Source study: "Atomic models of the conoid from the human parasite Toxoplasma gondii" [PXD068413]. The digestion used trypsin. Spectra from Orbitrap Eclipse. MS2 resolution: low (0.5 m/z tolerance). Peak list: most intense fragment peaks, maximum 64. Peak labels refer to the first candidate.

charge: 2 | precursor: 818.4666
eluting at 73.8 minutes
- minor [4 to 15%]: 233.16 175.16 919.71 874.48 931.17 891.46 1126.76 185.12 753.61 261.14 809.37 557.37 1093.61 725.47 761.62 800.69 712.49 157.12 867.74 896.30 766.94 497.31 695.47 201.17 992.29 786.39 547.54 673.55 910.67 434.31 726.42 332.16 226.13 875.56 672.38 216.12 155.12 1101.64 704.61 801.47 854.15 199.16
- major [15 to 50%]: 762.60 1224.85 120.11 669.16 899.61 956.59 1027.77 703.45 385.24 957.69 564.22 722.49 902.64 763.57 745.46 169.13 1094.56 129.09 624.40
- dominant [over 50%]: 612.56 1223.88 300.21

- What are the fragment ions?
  {"157.12": "a2 or y1-H2O", "175.16": "y1", "185.12": "b2", "300.21": "b3", "385.24": "a4", "434.31": "y3-NH3", "564.22": "y4 or y10^2", "612.56": "y11^2", "669.16": "y12^2", "745.46": "y6-NH3", "762.60": "y6", "763.57": "y6 13C", "809.37": "precursor-H2O^2", "874.48": "b9", "899.61": "y7", "956.59": "y8", "957.69": "y8 13C", "1126.76": "y10", "1223.88": "y11", "1224.85": "y11 13C"}

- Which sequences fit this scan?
  LADLPGLGHPTLYIR
Match confidence: 0.99